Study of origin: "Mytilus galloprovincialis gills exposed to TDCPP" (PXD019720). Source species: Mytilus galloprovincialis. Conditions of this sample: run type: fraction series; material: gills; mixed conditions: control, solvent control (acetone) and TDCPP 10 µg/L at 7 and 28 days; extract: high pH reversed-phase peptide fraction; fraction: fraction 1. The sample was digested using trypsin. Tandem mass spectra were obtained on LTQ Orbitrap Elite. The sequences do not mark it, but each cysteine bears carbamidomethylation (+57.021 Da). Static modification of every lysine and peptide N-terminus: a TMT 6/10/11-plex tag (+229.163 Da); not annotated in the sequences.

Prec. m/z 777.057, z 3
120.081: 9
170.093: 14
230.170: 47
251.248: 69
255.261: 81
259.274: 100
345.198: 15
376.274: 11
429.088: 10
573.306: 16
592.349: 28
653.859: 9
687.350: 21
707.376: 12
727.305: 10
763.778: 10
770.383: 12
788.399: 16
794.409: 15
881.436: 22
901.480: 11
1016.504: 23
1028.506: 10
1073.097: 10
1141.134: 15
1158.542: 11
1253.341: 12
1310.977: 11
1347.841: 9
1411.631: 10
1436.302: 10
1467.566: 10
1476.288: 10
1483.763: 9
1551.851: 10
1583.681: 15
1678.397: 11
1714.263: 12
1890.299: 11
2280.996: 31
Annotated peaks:
376.27 → y1
592.35 → y3
707.38 → y4
794.41 → y5
881.44 → y6
1028.51 → y7
345.20 → b1
573.31 → b3
687.35 → b4
788.40 → b5
901.48 → b6
1016.50 → b7
770.38 → b5-H2O
120.08 → imm. F
230.17 → tag ion
Top hit: DVENTIDREFSSDSEK
Confidence in the match: confident, 99%
Other possibilities: none close
PTMs: only the fixed ones
Calculated mass: 2328.1487 Da
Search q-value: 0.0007
Measured neutral mass: 2328.149 Da
Stretches of unproven order: V2-E3, R8-E9, S14-E15